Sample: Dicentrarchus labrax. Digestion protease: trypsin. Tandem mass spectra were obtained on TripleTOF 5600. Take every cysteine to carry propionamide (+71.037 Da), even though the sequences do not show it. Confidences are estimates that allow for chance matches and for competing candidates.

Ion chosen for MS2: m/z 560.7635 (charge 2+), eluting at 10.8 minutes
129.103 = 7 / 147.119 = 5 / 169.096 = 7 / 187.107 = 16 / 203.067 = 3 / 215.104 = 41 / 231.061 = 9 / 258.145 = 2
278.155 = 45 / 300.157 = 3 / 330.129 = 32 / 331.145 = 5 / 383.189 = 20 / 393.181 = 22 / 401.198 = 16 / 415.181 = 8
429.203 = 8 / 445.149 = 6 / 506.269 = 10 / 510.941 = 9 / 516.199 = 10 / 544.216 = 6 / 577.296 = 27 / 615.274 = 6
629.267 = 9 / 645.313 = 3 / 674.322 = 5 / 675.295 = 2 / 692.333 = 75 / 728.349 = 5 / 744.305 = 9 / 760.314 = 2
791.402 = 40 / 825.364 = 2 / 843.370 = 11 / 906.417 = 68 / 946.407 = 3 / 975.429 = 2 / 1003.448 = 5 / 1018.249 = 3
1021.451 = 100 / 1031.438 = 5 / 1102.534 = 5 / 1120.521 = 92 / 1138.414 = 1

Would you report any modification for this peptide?
No, nothing to report.

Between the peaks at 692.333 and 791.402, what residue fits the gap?
Peak-to-peak difference 99.069; matches valine (V), residue mass 99.068.

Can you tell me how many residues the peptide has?
A total of 10 residues.

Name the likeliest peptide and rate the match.
VDDVDALDMK
Probability: 0.99
Close rivals: none close

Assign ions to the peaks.
1021.451 → y9
1120.521 → precursor
692.333 → y6
906.417 → y8
278.155 → y2
215.104 → b2
791.402 → y7
330.129 → b3
577.296 → y5
393.181 → y3
187.107 → a2
843.370 → b8
506.269 → y4
231.061 → internal DD
415.181 → internal DALD
429.203 → b4
129.103 → y1-18
544.216 → b5
615.274 → b6
1003.448 → y9-18
674.322 → y6-18
728.349 → b7
203.067 → internal DD-28
300.157 → internal DAL
675.295 → y6-17
825.364 → b8-18

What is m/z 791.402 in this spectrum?
The ion observed at m/z 791.402 is y7. It represents the last 7 residues (VDALDMK), charge 1+.